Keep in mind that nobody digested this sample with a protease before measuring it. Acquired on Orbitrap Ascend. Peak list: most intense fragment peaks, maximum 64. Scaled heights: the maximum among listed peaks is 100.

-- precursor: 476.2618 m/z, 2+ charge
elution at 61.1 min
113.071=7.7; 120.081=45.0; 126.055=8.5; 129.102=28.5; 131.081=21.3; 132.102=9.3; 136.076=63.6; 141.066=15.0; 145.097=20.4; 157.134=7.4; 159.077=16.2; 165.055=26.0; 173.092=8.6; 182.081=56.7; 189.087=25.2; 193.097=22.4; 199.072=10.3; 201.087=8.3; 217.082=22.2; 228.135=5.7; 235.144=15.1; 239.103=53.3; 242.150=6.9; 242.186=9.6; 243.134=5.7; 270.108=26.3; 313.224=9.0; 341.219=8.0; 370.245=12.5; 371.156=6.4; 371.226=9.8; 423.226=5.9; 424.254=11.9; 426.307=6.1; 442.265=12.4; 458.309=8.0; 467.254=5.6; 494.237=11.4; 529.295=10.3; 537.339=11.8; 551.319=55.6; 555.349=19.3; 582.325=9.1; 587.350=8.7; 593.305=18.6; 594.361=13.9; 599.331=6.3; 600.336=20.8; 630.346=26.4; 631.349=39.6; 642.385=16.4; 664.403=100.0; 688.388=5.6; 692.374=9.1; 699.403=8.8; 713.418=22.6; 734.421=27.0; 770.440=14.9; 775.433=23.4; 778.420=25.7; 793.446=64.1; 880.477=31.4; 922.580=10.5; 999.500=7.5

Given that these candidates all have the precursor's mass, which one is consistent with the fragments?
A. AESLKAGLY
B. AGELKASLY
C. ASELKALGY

Chosen: C (ASELKALGY). Count of matched b and y ions: 9 for A, 3 for B and 12 for C.

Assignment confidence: 99%
Fragment annotation:
- 131.08: a2
- 136.08: imm Y
- 141.07: b2-H2O
- 159.08: b2
- 182.08: y1
- 189.09: internal-SE-CO
- 199.07: internal-SE-H2O
- 217.08: internal-SE
- 239.10: y2
- 242.15: internal-ALG
- 242.19: internal-LK
- 243.13: internal-EL
- 270.11: b3-H2O
- 313.22: internal-LKA
- 370.25: internal-KALG
- 371.23: internal-ELK
- 423.23: y4
- 426.31: internal-LKAL
- 442.27: internal-ELKA
- 467.25: p-H2O^2+
- 529.30: b5
- 551.32: y5
- 582.33: b6-H2O
- 600.34: b6
- 664.40: y6
- 713.42: b7
- 770.44: b8
- 775.43: y7-H2O
- 793.45: y7
- 880.48: y8